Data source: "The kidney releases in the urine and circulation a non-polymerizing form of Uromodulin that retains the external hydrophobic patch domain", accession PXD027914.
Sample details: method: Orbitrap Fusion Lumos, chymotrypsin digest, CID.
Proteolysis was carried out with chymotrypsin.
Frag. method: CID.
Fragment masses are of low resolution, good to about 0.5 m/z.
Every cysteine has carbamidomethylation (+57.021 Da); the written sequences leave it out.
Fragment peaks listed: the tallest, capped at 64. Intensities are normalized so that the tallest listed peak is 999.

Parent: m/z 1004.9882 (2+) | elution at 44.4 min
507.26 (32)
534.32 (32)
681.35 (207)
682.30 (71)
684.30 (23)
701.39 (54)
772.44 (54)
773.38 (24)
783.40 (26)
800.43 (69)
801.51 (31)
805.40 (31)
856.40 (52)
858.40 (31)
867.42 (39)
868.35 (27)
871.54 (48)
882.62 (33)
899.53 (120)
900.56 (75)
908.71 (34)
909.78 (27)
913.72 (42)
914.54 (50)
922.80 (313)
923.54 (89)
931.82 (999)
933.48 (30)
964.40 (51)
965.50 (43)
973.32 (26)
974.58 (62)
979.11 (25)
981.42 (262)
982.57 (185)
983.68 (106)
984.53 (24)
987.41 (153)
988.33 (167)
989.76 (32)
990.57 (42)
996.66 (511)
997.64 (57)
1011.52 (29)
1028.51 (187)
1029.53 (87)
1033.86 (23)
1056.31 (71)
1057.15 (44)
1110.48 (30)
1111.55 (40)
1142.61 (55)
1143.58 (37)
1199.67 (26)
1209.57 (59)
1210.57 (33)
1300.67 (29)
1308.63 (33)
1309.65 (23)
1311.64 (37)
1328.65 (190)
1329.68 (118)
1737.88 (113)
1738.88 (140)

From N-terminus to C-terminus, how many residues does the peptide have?
Number of residues: 18.

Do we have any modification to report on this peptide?
No reportable modification.

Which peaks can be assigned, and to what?
mz,ion
507.26,y(4)
681.35,y(6)
867.42,y(8)
981.42,y(9)
1110.48,y(10)
1209.57,y(11)
1308.63,y(12)
1737.88,y(16)
701.39,b(6)
800.43,b(7)
899.53,b(8)
1028.51,b(9)
1142.61,b(10)
1199.67,b(11)
1328.65,b(12)
922.80,b(17)^2+
964.40,y(9)-NH3
684.30,b(6)-NH3
783.40,b(7)-NH3
882.62,b(8)-NH3
1011.52,b(9)-NH3
1311.64,b(12)-NH3
772.44,a(7)
871.54,a(8)
1300.67,a(12)
682.30,y(6) iso1
801.51,b(7) iso1
868.35,y(8) iso1
900.56,b(8) iso1
982.57,y(9) iso1
1029.53,b(9) iso1
1143.58,b(10) iso1
1210.57,y(11) iso1
1309.65,y(12) iso1
1329.68,b(12) iso1
1738.88,y(16) iso1

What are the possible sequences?
RDSTIQVVENGESSQGRF, very high, 99%